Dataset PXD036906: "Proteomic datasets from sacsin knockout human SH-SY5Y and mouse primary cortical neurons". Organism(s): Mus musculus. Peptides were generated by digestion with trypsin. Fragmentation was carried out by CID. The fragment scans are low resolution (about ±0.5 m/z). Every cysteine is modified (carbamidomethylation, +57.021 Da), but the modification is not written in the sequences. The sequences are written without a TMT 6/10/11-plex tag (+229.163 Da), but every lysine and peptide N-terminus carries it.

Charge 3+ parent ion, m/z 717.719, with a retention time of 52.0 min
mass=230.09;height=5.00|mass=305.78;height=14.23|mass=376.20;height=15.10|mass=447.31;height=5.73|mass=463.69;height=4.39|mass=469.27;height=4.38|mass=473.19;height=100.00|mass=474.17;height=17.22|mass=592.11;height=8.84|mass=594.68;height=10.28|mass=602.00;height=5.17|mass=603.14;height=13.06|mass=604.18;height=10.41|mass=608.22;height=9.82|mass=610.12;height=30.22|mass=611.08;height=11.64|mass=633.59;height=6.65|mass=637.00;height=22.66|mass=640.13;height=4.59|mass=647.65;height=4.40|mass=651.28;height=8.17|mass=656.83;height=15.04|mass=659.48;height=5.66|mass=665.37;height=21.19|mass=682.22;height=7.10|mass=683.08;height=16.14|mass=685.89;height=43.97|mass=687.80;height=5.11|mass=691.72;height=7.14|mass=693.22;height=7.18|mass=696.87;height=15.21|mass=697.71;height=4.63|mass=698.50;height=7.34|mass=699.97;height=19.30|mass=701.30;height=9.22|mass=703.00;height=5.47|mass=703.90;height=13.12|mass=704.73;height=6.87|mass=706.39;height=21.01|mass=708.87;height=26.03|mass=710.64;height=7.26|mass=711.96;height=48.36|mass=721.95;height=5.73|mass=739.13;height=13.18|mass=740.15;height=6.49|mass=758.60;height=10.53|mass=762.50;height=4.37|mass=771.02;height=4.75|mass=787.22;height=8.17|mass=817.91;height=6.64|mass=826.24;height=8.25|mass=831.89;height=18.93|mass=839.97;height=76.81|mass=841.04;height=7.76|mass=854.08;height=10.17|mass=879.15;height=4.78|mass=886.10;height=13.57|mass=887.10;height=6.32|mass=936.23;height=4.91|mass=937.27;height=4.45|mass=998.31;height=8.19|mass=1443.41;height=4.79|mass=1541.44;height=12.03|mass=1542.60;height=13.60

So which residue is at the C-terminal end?
K, that is, lysine.

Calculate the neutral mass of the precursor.
2150.135 Da = 3 × (m/z − 1.00728).

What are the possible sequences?
SYCVFSNQGGLVHPK
Chance of being right: 99%

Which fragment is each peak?
376.20,y1
473.19,y2
610.12,y3
305.78,y3++
936.23,y7
640.13,b3
739.13,b4
886.10,b5
608.22,b8++
637.00,b9++
665.37,b10++
1541.44,b12
771.02,b12++
839.97,b13++
592.11,y3-H2O
474.17,y2 iso1
611.08,y3 iso1
740.15,b4 iso1
887.10,b5 iso1
1542.60,b12 iso1

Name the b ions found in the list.
b3, b4, b5, b8, b9, b10, b12 and b13.

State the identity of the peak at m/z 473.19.
Assignment for m/z 473.19: y2, i.e. the last 2 residues (PK), charge 1+.

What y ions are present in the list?
y1, y2, y3 and y7.

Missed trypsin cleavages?
No site was missed.